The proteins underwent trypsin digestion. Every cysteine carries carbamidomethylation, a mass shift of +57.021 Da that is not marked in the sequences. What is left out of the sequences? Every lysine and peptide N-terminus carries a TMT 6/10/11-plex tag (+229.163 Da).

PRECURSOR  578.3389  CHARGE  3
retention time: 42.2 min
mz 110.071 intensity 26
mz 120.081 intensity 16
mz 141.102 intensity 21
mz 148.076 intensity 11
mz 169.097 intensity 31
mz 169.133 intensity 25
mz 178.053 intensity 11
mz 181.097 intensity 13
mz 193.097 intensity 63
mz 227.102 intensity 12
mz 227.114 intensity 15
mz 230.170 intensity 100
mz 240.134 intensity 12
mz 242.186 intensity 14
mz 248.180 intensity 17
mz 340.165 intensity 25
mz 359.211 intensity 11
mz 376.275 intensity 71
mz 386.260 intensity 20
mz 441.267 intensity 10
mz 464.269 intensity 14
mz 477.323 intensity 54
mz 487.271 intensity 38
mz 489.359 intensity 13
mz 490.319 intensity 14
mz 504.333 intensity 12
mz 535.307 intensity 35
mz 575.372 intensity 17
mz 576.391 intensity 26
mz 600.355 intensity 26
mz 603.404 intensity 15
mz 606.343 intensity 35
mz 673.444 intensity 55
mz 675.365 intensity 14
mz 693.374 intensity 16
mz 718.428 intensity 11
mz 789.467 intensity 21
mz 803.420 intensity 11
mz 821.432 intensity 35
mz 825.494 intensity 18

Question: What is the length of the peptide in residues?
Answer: Residues: 13.

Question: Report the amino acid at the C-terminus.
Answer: K (lysine).

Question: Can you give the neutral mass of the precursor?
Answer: Using (m/z − 1.00728) × 3, the mass is 1731.995 Da.

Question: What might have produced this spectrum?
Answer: FSAASQPAAPVTK, 0.99

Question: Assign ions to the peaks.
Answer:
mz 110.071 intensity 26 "?"
mz 120.081 intensity 16 "immonium F"
mz 141.102 intensity 21 "?"
mz 148.076 intensity 11 "?"
mz 169.097 intensity 31 "?"
mz 169.133 intensity 25 "?"
mz 178.053 intensity 11 "?"
mz 181.097 intensity 13 "?"
mz 193.097 intensity 63 "?"
mz 227.102 intensity 12 "?"
mz 227.114 intensity 15 "?"
mz 230.170 intensity 100 "cleaved tag"
mz 240.134 intensity 12 "int. PAA"
mz 242.186 intensity 14 "?"
mz 248.180 intensity 17 "?"
mz 340.165 intensity 25 "?"
mz 359.211 intensity 11 "?"
mz 376.275 intensity 71 "y_1"
mz 386.260 intensity 20 "?"
mz 441.267 intensity 10 "?"
mz 464.269 intensity 14 "b_2"
mz 477.323 intensity 54 "y_2"
mz 487.271 intensity 38 "?"
mz 489.359 intensity 13 "?"
mz 490.319 intensity 14 "?"
mz 504.333 intensity 12 "?"
mz 535.307 intensity 35 "b_3"
mz 575.372 intensity 17 "?"
mz 576.391 intensity 26 "y_3"
mz 600.355 intensity 26 "?"
mz 603.404 intensity 15 "?"
mz 606.343 intensity 35 "b_4"
mz 673.444 intensity 55 "y_4"
mz 675.365 intensity 14 "b_5-H2O"
mz 693.374 intensity 16 "b_5"
mz 718.428 intensity 11 "?"
mz 789.467 intensity 21 "?"
mz 803.420 intensity 11 "b_6-H2O"
mz 821.432 intensity 35 "b_6"
mz 825.494 intensity 18 "?"

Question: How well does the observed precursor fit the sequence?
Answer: The theoretical value, m/z 578.3381, yields a relative error of +1.4 ppm.